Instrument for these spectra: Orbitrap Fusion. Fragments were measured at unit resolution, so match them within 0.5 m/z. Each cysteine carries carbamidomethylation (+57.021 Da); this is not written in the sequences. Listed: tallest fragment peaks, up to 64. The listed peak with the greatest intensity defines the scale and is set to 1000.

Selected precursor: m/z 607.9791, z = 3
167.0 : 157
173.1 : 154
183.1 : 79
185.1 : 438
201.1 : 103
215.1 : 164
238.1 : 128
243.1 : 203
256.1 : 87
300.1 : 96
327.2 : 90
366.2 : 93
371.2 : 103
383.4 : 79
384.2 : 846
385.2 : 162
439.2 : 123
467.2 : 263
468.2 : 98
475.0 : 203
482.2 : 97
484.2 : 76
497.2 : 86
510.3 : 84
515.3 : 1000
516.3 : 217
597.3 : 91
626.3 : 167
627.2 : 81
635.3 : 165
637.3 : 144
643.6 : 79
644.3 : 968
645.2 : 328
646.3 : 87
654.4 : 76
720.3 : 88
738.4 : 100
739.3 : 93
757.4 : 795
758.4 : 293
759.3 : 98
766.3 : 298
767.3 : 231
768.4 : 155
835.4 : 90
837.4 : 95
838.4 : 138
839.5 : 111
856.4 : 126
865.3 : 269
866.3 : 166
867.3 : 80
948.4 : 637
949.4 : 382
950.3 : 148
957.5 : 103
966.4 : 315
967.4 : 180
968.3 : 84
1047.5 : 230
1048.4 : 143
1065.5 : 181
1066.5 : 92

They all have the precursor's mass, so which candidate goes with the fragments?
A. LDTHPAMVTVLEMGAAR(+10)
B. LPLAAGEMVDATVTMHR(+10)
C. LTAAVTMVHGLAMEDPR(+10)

Option: A; peptide: LDTHPAMVTVLEMGAAR(+10). A count of matched b and y ions gives 19 for A, 2 for B and 2 for C.

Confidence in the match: high
Assigned peaks:
185.1  y1 +R(+10)
256.1  y2 +A
327.2  y3 +A
384.2  y4 +G
515.3  y5 +M
644.3  y6 +E
757.4  y7 +L
856.4  y8 +V
957.5  y9 +T
467.2  b4
635.3  b6 +PA
766.3  b7 +M
865.3  b8 +V
966.4  b9 +T
484.2  b9++
1065.5  b10 +V
654.4  b12++ +LE
720.3  b13++ +M
167.0  y1-H2O
238.1  y2-H2O
366.2  y4-H2O
497.2  y5-H2O
626.3  y6-H2O
838.4  y8-H2O
948.4  b9-H2O
1047.5  b10-H2O
201.1  a2
439.2  a4
385.2  y4 13C
468.2  b4 13C
516.3  y5 13C
645.2  y6 13C
758.4  y7 13C
866.3  b8 13C
949.4  b9-H2O 13C
967.4  b9 13C
1048.4  b10-H2O 13C
1066.5  b10 13C